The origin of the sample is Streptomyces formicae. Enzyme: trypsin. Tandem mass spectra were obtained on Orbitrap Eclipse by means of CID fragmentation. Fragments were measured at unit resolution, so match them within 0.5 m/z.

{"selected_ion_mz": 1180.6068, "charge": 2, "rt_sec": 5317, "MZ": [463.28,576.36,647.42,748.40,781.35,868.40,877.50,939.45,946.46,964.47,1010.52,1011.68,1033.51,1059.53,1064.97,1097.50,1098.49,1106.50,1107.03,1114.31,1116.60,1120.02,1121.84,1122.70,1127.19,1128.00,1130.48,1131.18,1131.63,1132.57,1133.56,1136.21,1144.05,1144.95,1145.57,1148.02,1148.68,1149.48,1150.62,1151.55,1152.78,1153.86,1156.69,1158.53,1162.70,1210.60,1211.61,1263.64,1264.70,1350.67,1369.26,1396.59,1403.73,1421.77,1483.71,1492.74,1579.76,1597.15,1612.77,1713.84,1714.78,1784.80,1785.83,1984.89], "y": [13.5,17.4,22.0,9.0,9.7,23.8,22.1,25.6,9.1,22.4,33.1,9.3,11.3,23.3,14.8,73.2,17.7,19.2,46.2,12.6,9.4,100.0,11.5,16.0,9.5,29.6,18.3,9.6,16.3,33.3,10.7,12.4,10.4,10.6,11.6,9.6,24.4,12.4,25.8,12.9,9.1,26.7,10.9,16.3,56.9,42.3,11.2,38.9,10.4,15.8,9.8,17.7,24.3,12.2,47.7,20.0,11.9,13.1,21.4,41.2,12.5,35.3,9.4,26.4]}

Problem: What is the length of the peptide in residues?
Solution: It contains 19 residues.

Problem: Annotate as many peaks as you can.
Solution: y6 781.35, y7 868.40, y8 939.45, y9 1010.52, y10 1097.50, y11 1210.60, y12 1396.59, y13 1483.71, y14 1612.77, y15 1713.84, y16 1784.80, y18 1984.89, b2 463.28, b3 576.36, b4 647.42, b5 748.40, b6 877.50, b7 964.47, b8 1150.62, b9 1263.64, b10 1350.67, b11 1421.77, b12 1492.74, b13 1579.76, b7-H2O 946.46, b8-H2O 1132.57, b11-H2O 1403.73, a8 1122.70, y9 13C 1011.68, y10 13C 1098.49, b8-H2O 13C 1133.56, b8 13C 1151.55, y11 13C 1211.61, b9 13C 1264.70, y15 13C 1714.78, y16 13C 1785.83

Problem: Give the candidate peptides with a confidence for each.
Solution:
  [+304.2071]-ASLATESWLSAASFQETTR - 0.99

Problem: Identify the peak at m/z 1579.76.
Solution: That peak, m/z 1579.76, is b13: the first 13 residues (ASLATESWLSAAS), charge 1+.

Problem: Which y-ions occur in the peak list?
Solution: y6, y7, y8, y9, y10, y11, y12, y13, y14, y15, y16 and y18.